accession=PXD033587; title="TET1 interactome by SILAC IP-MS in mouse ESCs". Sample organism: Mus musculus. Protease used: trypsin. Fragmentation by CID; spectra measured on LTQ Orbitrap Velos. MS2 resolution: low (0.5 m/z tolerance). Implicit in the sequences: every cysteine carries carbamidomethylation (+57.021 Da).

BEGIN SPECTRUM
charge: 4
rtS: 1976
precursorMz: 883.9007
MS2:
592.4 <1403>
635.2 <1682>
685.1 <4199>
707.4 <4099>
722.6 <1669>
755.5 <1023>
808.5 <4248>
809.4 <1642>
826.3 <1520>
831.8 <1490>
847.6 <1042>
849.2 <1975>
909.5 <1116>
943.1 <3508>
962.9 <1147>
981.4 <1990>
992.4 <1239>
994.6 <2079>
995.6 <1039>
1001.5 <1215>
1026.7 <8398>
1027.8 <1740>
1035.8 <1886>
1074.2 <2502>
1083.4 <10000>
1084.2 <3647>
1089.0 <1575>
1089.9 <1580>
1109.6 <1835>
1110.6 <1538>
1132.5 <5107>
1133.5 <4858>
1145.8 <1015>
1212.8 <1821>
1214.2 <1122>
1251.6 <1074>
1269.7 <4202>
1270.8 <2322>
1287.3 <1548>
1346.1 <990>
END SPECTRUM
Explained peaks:
  592.4 y4
  707.4 y5 +D
  808.5 y6 +T
  994.6 y7 +W
  1109.6 y8 +D
  1269.7 y9 +C
  826.3 b14(2+)
  962.9 b16(2+) +CL
  1026.7 b17(2+) +Q
  1083.4 b18(2+) +I
  1132.5 b19(2+) +V
  1212.8 b20(2+) +C
  847.6 b21(3+) +D
  909.5 b22(3+) +W
  981.4 b24(3+) +TD
  1035.8 b25(3+) +Y
  1251.6 y9-H2O
  1001.5 y15-H2O(2+)
  685.1 b17(3+) or y10(2+)
  943.1 b23(3+) or y22(3+)
  1074.2 b18-H2O(2+) or b26(3+)
  809.4 y6 M+1
  995.6 y7 M+1
  1110.6 y8 M+1
  1270.8 y9 M+1
Possible sequences: {"LK(+8)PDFPDAYCNLAHCLQIVCDWTDYDER(+10)": "90%"}
PTMs: a heavy SILAC label on K2 and a heavy SILAC label on R28 | Chemical formula: C142[13C]12H224N34[15N]6O49S3 | Calculated monoisotopic mass: 3531.5653 Da | Error: +2.4 ppm | Intensity explained: 72% | Bonds covered: 11 of 27 | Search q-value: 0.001 | From protein: UDP-N-acetylglucosamine--peptide N-acetylglucosaminyltransferase 110 kDa subunit (Ogt, Q8CGY8) | Protein positions: 458-485 | Taxon: Mus musculus | Precursor neutral mass: 3531.574 Da